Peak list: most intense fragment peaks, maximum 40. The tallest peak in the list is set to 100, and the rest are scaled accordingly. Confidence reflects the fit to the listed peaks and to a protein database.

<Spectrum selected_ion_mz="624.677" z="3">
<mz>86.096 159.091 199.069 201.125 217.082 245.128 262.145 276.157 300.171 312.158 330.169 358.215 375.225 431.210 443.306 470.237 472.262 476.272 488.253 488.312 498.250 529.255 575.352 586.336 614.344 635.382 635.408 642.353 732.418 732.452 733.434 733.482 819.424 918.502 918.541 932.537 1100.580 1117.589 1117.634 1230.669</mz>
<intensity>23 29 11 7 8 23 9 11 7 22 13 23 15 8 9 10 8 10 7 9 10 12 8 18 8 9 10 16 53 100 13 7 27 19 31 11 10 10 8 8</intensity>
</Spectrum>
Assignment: TELQGLIGQLDEVSLEK (confidence 0.90)
Modifications: none | Elemental formula: C81H138N20O30 | Monoisotopic mass: 1870.9888 Da | Explained intensity: 19% | Source protein: BAG family molecular chaperone regulator 5 (BAG5, Q9UL15) | Species: Homo sapiens | Residues whose order the peaks leave open: T1-G5, G8-L10, D11-E12, S14-L15, E16-K17
Peaks accounted for:
86.10 L/I immonium
276.16 y2
476.27 y4
529.26 b5
575.35 y5
642.35 b6
819.42 y7
1117.59 y10
1230.67 y11

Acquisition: This sample is of Homo sapiens origin. Raw data were re-searched with three search engines and a combined score under target-decoy FDR control. Runs are repeated analyses of the same fibroblast line, with no experimental groups. The enzyme used for digestion was trypsin. Instrument: TripleTOF 5600.